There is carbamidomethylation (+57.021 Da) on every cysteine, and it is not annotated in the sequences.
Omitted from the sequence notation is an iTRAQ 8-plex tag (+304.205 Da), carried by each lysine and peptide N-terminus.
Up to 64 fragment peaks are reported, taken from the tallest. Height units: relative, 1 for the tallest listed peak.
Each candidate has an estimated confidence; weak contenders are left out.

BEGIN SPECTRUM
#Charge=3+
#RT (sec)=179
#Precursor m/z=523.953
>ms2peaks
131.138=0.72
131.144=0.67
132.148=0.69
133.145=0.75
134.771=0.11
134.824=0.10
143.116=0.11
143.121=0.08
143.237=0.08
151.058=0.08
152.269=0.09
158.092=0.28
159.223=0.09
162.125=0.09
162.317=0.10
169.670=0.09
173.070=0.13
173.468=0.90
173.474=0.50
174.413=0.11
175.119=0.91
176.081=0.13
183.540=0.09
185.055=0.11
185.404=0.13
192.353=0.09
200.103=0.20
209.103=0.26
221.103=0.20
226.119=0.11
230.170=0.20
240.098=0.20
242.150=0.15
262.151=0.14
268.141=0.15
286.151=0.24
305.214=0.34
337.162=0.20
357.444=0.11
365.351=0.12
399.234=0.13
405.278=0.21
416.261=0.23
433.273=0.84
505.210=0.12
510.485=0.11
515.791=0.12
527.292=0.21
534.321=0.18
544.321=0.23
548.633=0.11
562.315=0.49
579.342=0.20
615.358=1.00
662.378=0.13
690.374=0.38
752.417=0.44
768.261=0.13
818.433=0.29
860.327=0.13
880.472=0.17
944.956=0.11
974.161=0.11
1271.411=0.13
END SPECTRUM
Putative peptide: QEQQHAQLQR
ID confidence: 0.99
Modified residues: only the fixed ones
Elemental formula: C58[13C]7H108N23[15N]O21
Monoisotopic mass: 1568.8326 Da
Matched intensity: 43%
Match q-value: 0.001
Protein match: Epsin-2 (ENT2, Q05785)
Residues: 359-368
Species: Saccharomyces cerevisiae
Precursor neutral mass: 1568.837 Da
Matched peaks: y1 (175.119), y3 (416.261), y4 (544.321), y5 (615.358), y6 (752.417), y7 (880.472), b1 (433.273), b2 (562.315), b3 (690.374), b4 (818.433), y1-NH3 (158.092), y2-NH3 (286.151), y3-NH3 (399.234), y4-NH3 (527.292), a1 (405.278), a2 (534.321), a3 (662.378), internal QHA (337.162), tag ion (305.214)

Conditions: The sample under study is from Saccharomyces cerevisiae. Enzymatic digestion was performed using trypsin. How were the ions fragmented? By HCD.